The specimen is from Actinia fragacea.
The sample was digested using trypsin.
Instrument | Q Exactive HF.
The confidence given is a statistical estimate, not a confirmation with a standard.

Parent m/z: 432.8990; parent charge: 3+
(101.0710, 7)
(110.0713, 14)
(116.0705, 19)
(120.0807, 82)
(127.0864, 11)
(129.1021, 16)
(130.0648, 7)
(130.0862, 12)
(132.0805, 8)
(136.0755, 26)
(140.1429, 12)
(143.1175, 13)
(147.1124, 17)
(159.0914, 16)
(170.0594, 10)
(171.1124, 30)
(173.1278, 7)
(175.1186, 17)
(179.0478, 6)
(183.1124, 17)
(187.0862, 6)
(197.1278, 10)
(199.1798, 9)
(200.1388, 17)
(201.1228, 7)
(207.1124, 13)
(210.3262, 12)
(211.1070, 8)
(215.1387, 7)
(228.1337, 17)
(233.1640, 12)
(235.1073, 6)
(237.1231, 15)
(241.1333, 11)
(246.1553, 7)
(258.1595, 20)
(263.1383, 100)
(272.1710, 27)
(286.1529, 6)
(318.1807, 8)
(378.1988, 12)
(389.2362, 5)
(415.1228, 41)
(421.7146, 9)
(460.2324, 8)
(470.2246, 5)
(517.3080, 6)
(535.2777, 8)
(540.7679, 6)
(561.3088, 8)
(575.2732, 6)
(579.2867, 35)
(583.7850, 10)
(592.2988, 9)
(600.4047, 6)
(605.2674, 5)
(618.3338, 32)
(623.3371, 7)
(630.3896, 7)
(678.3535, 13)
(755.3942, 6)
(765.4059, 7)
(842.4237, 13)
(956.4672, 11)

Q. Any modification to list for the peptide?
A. No, none to report.

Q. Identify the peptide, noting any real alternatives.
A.
- LNLNSHGWISR (prob. 99%)

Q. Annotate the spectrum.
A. 110.0713 = immonium H, 159.0914 = immonium W, 175.1186 = y1, 200.1388 = a2, 211.1070 = b2-NH3, 228.1337 = b2, 378.1988 = y6^2, 421.7146 = y7^2, 470.2246 = y8-NH3^2, 535.2777 = y9^2, 561.3088 = y4, 583.7850 = y10-NH3^2, 592.2988 = y10^2, 618.3338 = y5, 755.3942 = y6, 842.4237 = y7, 956.4672 = y8

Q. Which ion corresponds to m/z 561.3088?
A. For m/z 561.3088, the assignment is y4: the last 4 residues (WISR), charge 1+.

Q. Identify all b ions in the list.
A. b2.

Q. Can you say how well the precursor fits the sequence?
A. The expected m/z is 432.8984, making the error +1.3 ppm.